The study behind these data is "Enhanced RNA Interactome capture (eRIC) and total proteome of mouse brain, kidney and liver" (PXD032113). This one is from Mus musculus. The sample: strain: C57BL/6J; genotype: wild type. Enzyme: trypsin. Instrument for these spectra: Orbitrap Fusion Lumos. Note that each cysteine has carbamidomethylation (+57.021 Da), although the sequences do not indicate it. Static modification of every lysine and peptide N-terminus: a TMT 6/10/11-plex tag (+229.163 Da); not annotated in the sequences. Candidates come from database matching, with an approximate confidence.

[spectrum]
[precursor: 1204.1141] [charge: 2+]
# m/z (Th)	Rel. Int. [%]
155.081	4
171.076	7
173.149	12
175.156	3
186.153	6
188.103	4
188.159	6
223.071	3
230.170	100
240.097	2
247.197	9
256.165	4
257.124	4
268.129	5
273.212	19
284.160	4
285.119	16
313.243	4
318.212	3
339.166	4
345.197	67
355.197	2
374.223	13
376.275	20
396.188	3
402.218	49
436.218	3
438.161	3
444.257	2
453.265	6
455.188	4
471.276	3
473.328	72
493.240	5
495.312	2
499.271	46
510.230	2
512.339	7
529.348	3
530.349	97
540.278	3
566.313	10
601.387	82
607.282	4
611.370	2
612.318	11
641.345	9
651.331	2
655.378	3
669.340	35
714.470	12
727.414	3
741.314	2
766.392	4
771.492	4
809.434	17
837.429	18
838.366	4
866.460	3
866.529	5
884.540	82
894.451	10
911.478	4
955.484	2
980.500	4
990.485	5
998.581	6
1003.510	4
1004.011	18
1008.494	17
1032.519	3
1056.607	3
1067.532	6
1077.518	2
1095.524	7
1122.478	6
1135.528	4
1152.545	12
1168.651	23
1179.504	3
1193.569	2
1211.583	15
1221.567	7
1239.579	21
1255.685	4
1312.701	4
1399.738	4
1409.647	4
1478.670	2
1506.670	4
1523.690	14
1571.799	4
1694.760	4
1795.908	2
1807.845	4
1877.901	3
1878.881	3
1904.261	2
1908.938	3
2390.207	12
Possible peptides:
1. DGPP(+15.99)GPAGNSGSP(+15.99)GNP(+15.99)GIAGPK	fair, 75%
2. other	speculative, 25%
Interpreted peaks: tag ion at 230.17, y3 at 530.35, y4 at 601.39, y7 at 884.54, y2 at 473.33, b1 at 345.20, b2 at 402.22, b3 at 499.27, b5 at 669.34, y10 at 1168.65, b12 at 1239.58, y1 at 376.28, b7 at 837.43, b9 at 1008.49, a7 at 809.43, int. P(+15.99)GN at 285.12, a12 at 1211.58, b15 at 1523.69, a2 at 374.22, y5 at 714.47, b11 at 1152.55, b4 at 612.32, b8 at 894.45, a5 at 641.35, b10 at 1095.52, b12-H2O at 1221.57, int. P(+15.99)G at 171.08, y3-H2O at 512.34, y8 at 998.58, a10 at 1067.53, int. GPP(+15.99) at 268.13, b9-H2O at 990.49, int. PP(+15.99)GPAG at 493.24, y13 at 1399.74, y12 at 1312.70, int. P(+15.99)GI at 284.16, b6 at 766.39, y6 at 771.49, b11-NH3 at 1135.53, int. GP at 155.08, b15-NH3 at 1506.67, b14 at 1409.65, y11 at 1255.69, a9 at 980.50, int. P(+15.99)GPA at 339.17, y20 2+ at 1003.51, int. P(+15.99)GNP(+15.99)G at 455.19, a3 at 471.28, int. P(+15.99)GPAG at 396.19, a8 at 866.46, int. PP(+15.99)GPA at 436.22, y18 at 1795.91, b5-H2O at 651.33, int. P(+15.99)GIA at 355.20, b10-H2O at 1077.52, int. P(+15.99)GPAGN at 510.23